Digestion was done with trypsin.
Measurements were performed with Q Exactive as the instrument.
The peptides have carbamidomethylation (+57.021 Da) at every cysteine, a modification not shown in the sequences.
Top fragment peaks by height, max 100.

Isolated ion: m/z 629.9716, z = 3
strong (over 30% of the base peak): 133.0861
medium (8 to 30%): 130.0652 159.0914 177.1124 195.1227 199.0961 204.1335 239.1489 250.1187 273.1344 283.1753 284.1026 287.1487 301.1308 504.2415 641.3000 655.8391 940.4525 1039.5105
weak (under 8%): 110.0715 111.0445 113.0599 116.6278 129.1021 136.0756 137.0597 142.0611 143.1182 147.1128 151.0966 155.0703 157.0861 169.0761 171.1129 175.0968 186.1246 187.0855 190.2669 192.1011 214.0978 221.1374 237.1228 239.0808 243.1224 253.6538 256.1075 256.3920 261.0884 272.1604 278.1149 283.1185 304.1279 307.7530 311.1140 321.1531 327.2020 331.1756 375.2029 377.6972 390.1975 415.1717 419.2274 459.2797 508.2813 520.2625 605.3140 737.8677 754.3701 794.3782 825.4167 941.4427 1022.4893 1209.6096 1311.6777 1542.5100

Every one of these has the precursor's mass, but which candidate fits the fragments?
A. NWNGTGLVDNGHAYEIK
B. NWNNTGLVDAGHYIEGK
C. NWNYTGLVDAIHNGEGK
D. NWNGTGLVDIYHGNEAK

Answer C: NWNYTGLVDAIHNGEGK. Matched b and y ions per candidate: 5 for A, 5 for B, 17 for C and 4 for D.

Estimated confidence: near certain
Assignments: 110.0715 imm(H) | 129.1021 y1-H2O | 136.0756 imm(Y) | 147.1128 y1 | 159.0914 imm(W) | 186.1246 y2-H2O | 204.1335 y2 | 272.1604 TGL internal | 273.1344 a2 | 283.1185 b2-H2O | 284.1026 b2-NH3 | 301.1308 b2 | 321.1531 y6 2+ | 377.6972 y7 2+ | 390.1975 y4 | 415.1717 b3 | 504.2415 y5 | 520.2625 y10 2+ | 605.3140 y12 2+ | 641.3000 y6 | 655.8391 y13 2+ | 794.3782 y15 2+ | 825.4167 y8 | 940.4525 y9 | 1022.4893 y10-NH3 | 1039.5105 y10 | 1209.6096 y12